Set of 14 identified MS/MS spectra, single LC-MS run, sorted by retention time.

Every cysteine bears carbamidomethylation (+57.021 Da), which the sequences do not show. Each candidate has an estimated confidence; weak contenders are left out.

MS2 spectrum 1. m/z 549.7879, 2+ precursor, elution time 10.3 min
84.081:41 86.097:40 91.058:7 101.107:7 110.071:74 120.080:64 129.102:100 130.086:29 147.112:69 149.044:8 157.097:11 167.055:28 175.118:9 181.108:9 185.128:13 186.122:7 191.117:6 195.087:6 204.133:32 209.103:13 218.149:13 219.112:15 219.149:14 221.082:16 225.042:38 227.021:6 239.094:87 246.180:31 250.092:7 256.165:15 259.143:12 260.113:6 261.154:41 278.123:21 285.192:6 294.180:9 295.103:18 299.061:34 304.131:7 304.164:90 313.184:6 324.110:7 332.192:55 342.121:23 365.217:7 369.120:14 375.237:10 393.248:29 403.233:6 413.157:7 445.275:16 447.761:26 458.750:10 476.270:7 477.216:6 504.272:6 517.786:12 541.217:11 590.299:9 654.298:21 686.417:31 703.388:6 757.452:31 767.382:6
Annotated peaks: 147.11 is y1 +K, 204.13 is y2 +G, 261.15 is y3 +G, 332.19 is y4 +A, 445.28 is y5 +I, 686.42 is y8 +GAI, 757.45 is y9 +A, 447.76 is y10++ +H, 476.27 is y11++ +G, 342.12 is b3 +M[Oxidation]GH, 413.16 is b4 +A, 541.22 is b6 +GA, 654.30 is b7 +I, 767.38 is b8 +I, 129.10 is y1-H2O, 130.09 is y1-NH3, 186.12 is y2-H2O, 278.12 is b3-CH4SO, 324.11 is b3-H2O, 477.22 is b6-CH4SO, 590.30 is b7-CH4SO, 703.39 is b8-CH4SO, 517.79 is parent-CH4SO++, 313.18 is int(AGAI), 84.08 is immonium K-NH3, 86.10 is immonium L/I, 101.11 is immonium K, 110.07 is immonium H
Potential peptides:
* M[Oxidation]GHAGAIIAGGK, probability 99%
Modifications: oxidation on M1
Monoisotopic mass: 1097.5652 Da
Error: -3.6 ppm
Intensity explained: 52%
Species: Nitrospira moscoviensis

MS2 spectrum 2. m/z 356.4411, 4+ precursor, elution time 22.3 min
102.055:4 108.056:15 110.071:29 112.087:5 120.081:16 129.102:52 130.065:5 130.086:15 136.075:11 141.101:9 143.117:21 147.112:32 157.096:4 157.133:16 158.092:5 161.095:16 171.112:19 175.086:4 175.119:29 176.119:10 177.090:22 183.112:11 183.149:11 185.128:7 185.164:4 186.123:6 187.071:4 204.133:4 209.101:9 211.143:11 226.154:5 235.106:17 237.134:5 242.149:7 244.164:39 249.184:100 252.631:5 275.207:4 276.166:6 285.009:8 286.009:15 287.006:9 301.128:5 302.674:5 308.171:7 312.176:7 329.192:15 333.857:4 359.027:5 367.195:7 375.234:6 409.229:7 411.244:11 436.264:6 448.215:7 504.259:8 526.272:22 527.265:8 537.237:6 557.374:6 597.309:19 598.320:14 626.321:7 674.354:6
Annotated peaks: 147.11 is y1 +K, 204.13 is y2 +G, 367.20 is y3 +Y, 504.26 is y4 +H, 252.63 is y4++, 674.35 is y6 +AV, 185.13 is b2 +LA, 129.10 is y1-H2O, 130.09 is y1-NH3, 186.12 is y2-H2O, 157.13 is a2, 102.06 is immonium E, 110.07 is immonium H, 136.08 is immonium Y
Potential peptides:
* LAHEGAAVAVHYGK, probability 90%
Modifications: none
Monoisotopic mass: 1421.7415 Da
Error: -4.4 ppm
Intensity explained: 25%
Species: Nitrospira moscoviensis

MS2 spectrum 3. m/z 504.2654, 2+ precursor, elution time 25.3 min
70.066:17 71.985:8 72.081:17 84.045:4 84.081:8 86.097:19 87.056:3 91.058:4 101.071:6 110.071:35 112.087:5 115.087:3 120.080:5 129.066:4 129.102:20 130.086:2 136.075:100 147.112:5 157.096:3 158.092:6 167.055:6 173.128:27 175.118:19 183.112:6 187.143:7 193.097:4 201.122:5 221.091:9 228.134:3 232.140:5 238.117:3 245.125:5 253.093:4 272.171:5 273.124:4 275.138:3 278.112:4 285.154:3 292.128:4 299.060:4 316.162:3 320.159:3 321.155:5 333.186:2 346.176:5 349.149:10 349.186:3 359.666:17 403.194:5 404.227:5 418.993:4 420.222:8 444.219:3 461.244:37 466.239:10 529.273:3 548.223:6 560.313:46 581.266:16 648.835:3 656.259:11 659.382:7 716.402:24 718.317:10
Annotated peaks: 175.12 is y1 +R, 333.19 is y3 +AS, 404.23 is y4 +A, 461.24 is y5 +G, 560.31 is y6 +V, 659.38 is y7 +V, 716.40 is y8 +G, 129.07 is b2 +AG, 292.13 is b3 +Y, 349.15 is b4 +G, 158.09 is y1-NH3, 245.13 is y2-NH3, 316.16 is y3-NH3, 444.22 is y5-NH3, 529.27 is b6-H2O, 101.07 is a2, 321.16 is a4, 129.10 is int(GV-CO), 157.10 is int(GV), 193.10 is int(GY-CO), 221.09 is int(GY), 228.13 is int(VGA), 278.11 is int(GYG), 320.16 is int(YGV), 72.08 is immonium V, 112.09 is immonium R-NH3, 136.08 is immonium Y
Potential peptides:
* AGYGVVGAASR, probability 99%
Modifications: none
Monoisotopic mass: 1006.5196 Da
Error: -3.3 ppm
Intensity explained: 55%
Species: Nitrospira moscoviensis

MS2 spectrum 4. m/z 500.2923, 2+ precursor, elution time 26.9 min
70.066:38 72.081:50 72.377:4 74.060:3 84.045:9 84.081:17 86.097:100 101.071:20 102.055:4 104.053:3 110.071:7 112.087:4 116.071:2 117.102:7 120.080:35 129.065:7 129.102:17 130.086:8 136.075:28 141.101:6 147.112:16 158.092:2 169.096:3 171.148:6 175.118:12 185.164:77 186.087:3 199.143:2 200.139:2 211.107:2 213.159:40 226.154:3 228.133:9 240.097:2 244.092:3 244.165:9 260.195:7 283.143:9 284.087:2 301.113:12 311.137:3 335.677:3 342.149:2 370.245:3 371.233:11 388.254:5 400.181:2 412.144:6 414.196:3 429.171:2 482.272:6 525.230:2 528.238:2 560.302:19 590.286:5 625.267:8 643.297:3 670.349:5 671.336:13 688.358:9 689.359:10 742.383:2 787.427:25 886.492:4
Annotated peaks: 147.11 is y1 +K, 260.20 is y2 +L, 388.25 is y3 +Q, 560.30 is y5 +GD, 688.36 is y6 +Q, 787.43 is y7 +V, 886.49 is y8 +V, 213.16 is b2 +IV, 129.10 is y1-H2O, 130.09 is y1-NH3, 370.25 is y3-H2O, 670.35 is y6-H2O, 671.34 is y6-NH3, 335.68 is y6-H2O++, 185.16 is a2, 158.09 is int(QG-CO), 171.15 is int(VV-CO), 186.09 is int(QG), 199.14 is int(VV), 200.14 is int(VQ-CO), 228.13 is int(VQ), 244.09 is int(DQ), 301.11 is int(QGD), 400.18 is int(VQGD), 414.20 is int(GDQL), 429.17 is int(QGDQ), 72.08 is immonium V, 84.05 is immonium Q-NH3, 84.08 is immonium K-NH3, 86.10 is immonium L/I, 101.07 is immonium Q
Potential peptides:
* IVVQGDQLK, probability 99%
Modifications: none
Monoisotopic mass: 998.5760 Da
Error: -6.0 ppm
Intensity explained: 66%
Species: Nitrospira moscoviensis

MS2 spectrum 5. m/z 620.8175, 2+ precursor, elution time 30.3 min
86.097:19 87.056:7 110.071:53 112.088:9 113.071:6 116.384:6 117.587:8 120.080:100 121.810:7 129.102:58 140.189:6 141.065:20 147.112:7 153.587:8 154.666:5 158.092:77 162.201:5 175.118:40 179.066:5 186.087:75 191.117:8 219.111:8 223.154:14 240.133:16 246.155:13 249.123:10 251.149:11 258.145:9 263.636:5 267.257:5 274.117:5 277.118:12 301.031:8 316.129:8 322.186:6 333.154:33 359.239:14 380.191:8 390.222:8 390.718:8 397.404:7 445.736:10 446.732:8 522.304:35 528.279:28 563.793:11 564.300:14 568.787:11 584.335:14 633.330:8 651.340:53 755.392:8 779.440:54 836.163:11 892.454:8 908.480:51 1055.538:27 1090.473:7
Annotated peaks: 175.12 is y1 +R, 246.16 is y2 +A, 359.24 is y3 +I, 522.30 is y4 +Y, 651.34 is y5 +E, 779.44 is y6 +K, 390.22 is y6++, 908.48 is y7 +E, 1055.54 is y8 +F, 528.28 is y8++, 563.79 is y9++ +A, 186.09 is b2 +NA, 333.15 is b3 +F, 633.33 is y5-H2O, 445.74 is y7-H2O++, 316.13 is b3-NH3, 87.06 is a1, 158.09 is a2, 191.12 is int(AF-CO), 219.11 is int(AF), 240.13 is int(EK-H2O), 249.12 is int(FE-CO), 258.15 is int(EK), 277.12 is int(FE), 86.10 is immonium L/I, 112.09 is immonium R-NH3, 120.08 is immonium F, 564.30 is y9++ iso1
Potential peptides:
* NAFEKEYIAR, probability 99%
Modifications: none
Monoisotopic mass: 1239.6248 Da
Error: -3.5 ppm
Intensity explained: 69%
Species: Nitrospira moscoviensis

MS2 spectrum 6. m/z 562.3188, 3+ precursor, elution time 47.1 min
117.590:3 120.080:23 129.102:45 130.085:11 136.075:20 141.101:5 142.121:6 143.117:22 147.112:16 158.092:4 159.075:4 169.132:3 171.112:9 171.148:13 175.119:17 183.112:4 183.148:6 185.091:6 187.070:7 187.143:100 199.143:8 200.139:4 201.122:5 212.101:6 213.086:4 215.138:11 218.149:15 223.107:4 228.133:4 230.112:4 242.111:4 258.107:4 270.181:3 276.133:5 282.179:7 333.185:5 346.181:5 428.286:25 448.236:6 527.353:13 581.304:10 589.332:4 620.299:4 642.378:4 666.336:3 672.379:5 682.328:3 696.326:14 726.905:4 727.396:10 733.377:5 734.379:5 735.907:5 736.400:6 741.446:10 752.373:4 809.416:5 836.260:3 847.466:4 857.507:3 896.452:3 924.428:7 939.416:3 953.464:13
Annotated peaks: 147.11 is y1 +K, 218.15 is y2 +A, 428.29 is y4 +PL, 527.35 is y5 +V, 642.38 is y6 +D, 741.45 is y7 +V, 735.91 is y14++, 215.14 is b2 +TI, 129.10 is y1-H2O, 130.09 is y1-NH3, 200.14 is y2-H2O, 201.12 is y2-NH3, 726.91 is y14-H2O++, 727.40 is y14-NH3++, 187.14 is a2, 282.18 is int(PLA)
Potential peptides:
* TIQTSGDKIVDVPLAK, probability 90%
Modifications: none
Monoisotopic mass: 1683.9407 Da
Error: -3.6 ppm
Intensity explained: 47%
Species: Nitrospira moscoviensis
Probable co-eluting peptide: GAFILTADGTR, charge 2, m/z 561.30; its peaks: 175.12 is y1, 276.13 is b3, 333.19 is y3, 620.30 is y6, 733.38 is y7

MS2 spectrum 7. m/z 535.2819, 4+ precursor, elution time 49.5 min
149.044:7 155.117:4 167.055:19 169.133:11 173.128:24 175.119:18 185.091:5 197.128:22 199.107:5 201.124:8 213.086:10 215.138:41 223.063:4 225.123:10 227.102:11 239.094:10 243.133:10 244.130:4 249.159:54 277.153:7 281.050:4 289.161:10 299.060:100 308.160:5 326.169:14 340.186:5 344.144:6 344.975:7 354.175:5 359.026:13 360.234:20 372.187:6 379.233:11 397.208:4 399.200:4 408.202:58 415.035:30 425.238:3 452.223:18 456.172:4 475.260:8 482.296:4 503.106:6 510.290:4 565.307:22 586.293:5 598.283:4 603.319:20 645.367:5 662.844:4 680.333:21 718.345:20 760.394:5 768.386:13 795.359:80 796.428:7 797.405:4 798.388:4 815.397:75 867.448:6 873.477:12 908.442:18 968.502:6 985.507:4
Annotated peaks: 175.12 is y1 +R, 360.23 is y3 +GK, 475.26 is y4 +D, 603.32 is y5 +Q, 718.35 is y6 +D, 815.40 is y7 +P, 408.20 is y7++, 985.51 is y9 +GI, 662.84 is y12++ +PEL, 243.13 is b2 +EL, 586.29 is y5-NH3, 225.12 is b2-H2O, 326.17 is b3-H2O, 425.24 is b4-H2O, 797.41 is b8-NH3, 399.20 is b8-NH3++, 215.14 is a2, 340.19 is int(PEL), 372.19 is int(GDKA), 397.21 is int(PELG), 456.17 is int(PDQD), 510.29 is int(PELGI)
Potential peptides:
* ELTVGDKAPELGIPDQDGKR, probability 90%
Modifications: none
Monoisotopic mass: 2137.1015 Da
Error: -1.4 ppm
Intensity explained: 35%
Species: Nitrospira moscoviensis
Probable co-eluting peptide: YLDDLYGGR, charge 2, m/z 536.26; its peaks: 277.15 is b2, 289.16 is y3, 452.22 is y4, 565.31 is y5, 680.33 is y6, 795.36 is y7, 908.44 is y8

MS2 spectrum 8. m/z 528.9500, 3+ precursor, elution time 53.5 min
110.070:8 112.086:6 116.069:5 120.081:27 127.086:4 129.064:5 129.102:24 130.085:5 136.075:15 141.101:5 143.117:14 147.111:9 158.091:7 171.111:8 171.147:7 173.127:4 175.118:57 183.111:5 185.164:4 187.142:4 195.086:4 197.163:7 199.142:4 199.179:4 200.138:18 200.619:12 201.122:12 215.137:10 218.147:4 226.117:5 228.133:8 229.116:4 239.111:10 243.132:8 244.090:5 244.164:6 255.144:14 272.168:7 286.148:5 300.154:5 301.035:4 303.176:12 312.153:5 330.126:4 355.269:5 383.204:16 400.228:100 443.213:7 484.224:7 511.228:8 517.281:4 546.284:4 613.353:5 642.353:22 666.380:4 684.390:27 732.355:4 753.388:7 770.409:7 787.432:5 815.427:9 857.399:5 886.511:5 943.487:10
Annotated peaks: 175.12 is y1 +R, 303.18 is y3 +GA, 400.23 is y4 +P, 200.62 is y4++, 642.35 is y6 +LE, 770.41 is y7 +Q, 355.27 is b3 +KIL, 613.35 is b5 +EE, 684.39 is b6 +A, 815.43 is b7 +M, 943.49 is b8 +Q, 158.09 is y1-NH3, 286.15 is y3-NH3, 383.20 is y4-NH3, 753.39 is y7-NH3, 666.38 is b6-H2O, 787.43 is a7, 129.06 is int(GA), 215.14 is int(LE-CO), 226.12 is int(PGA), 243.13 is int(LE), 330.13 is int(EEA), 443.21 is int(LEEA), 112.09 is immonium R-NH3
Potential peptides:
* KILEEAMQLEPGAR, probability 99%
Modifications: none
Monoisotopic mass: 1583.8341 Da
Error: -3.8 ppm
Intensity explained: 54%
Species: Nitrospira moscoviensis

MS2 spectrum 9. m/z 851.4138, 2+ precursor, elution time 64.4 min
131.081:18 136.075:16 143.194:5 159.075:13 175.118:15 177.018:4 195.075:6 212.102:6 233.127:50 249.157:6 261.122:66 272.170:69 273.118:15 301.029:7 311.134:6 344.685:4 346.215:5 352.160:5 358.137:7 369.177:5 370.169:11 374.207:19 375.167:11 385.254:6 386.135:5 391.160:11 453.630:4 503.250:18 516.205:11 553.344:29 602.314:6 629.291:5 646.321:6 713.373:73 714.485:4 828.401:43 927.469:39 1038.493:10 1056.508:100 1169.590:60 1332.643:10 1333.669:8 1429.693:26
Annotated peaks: 175.12 is y1 +R, 272.17 is y2 +P, 385.25 is y3 +I, 553.34 is y5 +PA, 713.37 is y6 +C, 828.40 is y7 +D, 927.47 is y8 +V, 1056.51 is y9 +E, 1169.59 is y10 +I, 1332.64 is y11 +Y, 1429.69 is y12 +P, 159.08 is b2 +SA, 273.12 is b3 +N, 370.17 is b4 +P, 646.32 is b6 +YI, 1038.49 is y9-H2O, 352.16 is b4-H2O, 516.21 is b5-NH3, 629.29 is b6-NH3, 131.08 is a2, 212.10 is int(NP), 233.13 is int(PY-CO), 261.12 is int(PY), 374.21 is int(PYI), 375.17 is int(NPY), 503.25 is int(PYIE), 602.31 is int(PYIEV), 136.08 is immonium Y
Potential peptides:
* SANPYIEVDCPAIPR, probability 99%
Modifications: only the fixed ones
Monoisotopic mass: 1700.8192 Da
Error: -3.6 ppm
Intensity explained: 90%
Species: Nitrospira moscoviensis

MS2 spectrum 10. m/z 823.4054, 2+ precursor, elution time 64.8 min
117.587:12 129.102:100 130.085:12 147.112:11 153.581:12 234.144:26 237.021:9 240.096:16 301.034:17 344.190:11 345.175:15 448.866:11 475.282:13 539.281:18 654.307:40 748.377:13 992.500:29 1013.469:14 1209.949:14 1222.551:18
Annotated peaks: 147.11 is y1 +K, 234.14 is y2 +S, 475.28 is y4 +LQ, 748.38 is y7 +DAS, 992.50 is y9 +PF, 1222.55 is y11 +DD, 539.28 is b5, 654.31 is b6 +D, 129.10 is y1-H2O, 130.09 is y1-NH3, 344.19 is y3-H2O, 345.18 is y3-NH3
Potential peptides:
* [Gln->pyro-Glu]-QALKDDPFDASLQSK, probability 99%
Modifications: cyclisation to pyroglutamate on the N-terminus
Monoisotopic mass: 1644.7995 Da
Error: -2.0 ppm
Intensity explained: 74%
Species: Nitrospira moscoviensis

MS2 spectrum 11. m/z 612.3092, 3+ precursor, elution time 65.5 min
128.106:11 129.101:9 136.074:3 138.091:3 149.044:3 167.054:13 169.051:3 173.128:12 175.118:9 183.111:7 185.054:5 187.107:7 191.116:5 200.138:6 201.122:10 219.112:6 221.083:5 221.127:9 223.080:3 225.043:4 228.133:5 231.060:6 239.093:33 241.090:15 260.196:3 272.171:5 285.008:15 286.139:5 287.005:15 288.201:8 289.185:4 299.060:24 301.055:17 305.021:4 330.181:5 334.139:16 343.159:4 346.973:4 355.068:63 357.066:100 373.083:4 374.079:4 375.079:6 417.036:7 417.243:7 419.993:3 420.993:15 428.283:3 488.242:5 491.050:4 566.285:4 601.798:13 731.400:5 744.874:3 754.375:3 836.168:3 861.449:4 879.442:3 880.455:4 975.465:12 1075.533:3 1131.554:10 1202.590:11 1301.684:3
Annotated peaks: 175.12 is y1 +R, 288.20 is y2 +L, 417.24 is y3 +E, 731.40 is y6 +AKD, 488.24 is y8++ +DE, 1131.55 is y10 +GV, 566.29 is y10++, 1202.59 is y11 +A, 601.80 is y11++, 1301.68 is y12 +V, 201.12 is b2 +VT, 975.47 is b10, 183.11 is b2-H2O, 330.18 is b3-H2O, 173.13 is a2
Potential peptides:
* VTFADVAGVDEAKDELR, probability 99%
Modifications: none
Monoisotopic mass: 1833.9109 Da
Error: -2.8 ppm
Intensity explained: 20%
Species: Nitrospira moscoviensis

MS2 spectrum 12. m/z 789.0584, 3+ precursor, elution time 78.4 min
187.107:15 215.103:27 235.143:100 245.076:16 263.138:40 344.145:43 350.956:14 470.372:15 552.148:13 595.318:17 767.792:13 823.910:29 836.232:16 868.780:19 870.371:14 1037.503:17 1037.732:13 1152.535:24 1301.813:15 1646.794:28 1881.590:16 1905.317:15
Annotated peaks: 595.32 is y4, 1037.50 is y8, 1152.54 is y9 +D, 1646.79 is y14, 823.91 is y14++, 263.14 is b2 +YV, 235.14 is a2, 187.11 is int(VD-CO), 215.10 is int(VD), 245.08 is int(DE), 344.15 is int(VDE)
Potential peptides:
* YVVDEIPANLVDQANEYREK, probability 90%
Modifications: none
Monoisotopic mass: 2364.1598 Da
Error: -2.7 ppm
Intensity explained: 69%
Species: Nitrospira moscoviensis

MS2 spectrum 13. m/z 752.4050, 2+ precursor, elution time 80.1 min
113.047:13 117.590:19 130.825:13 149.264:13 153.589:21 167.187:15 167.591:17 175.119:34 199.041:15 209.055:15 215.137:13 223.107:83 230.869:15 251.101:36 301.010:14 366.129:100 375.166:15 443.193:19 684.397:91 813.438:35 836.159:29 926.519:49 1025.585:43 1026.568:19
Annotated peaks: 175.12 is y1 +R, 684.40 is y6, 813.44 is y7 +E, 926.52 is y8 +I, 1025.59 is y9 +V, 251.10 is b2 +SY, 366.13 is b3 +D, 223.11 is a2
Potential peptides:
* SYDIVIEPGLLER, probability 99%
Modifications: none
Monoisotopic mass: 1502.7981 Da
Error: -1.7 ppm
Intensity explained: 64%
Species: Nitrospira moscoviensis

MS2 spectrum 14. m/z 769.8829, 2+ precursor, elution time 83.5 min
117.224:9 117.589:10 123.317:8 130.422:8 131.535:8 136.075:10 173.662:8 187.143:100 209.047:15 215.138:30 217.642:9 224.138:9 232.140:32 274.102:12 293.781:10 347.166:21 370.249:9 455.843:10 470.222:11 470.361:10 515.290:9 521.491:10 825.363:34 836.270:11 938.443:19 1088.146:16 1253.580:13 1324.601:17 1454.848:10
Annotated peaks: 232.14 is y2 +GR, 347.17 is y3 +D, 825.36 is y7, 938.44 is y8 +I, 1253.58 is y11 +SDL, 215.14 is b2 +TI, 470.22 is b5-H2O, 187.14 is a2, 274.10 is int(ASD), 136.08 is immonium Y
Potential peptides:
* TIASDLITVYDDGR, probability 90%
Modifications: none
Monoisotopic mass: 1537.7624 Da
Error: -7.2 ppm
Intensity explained: 59%
Species: Nitrospira moscoviensis

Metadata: Taxon: Nitrospira moscoviensis. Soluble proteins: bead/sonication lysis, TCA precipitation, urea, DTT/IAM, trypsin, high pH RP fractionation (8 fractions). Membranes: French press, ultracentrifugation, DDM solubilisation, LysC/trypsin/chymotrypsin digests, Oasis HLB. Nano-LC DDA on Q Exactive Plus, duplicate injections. Conditions of this sample: run type: fraction series; strain: M-1; genome: NZ_CP011801.1; material: cells; medium: NOB mineral salts medium with nitrite; setting: membrane bioreactor, steady state; extract: soluble protein fraction, high pH reversed-phase fractionated; fraction: high pH fraction 3. Protein digestion was performed with trypsin.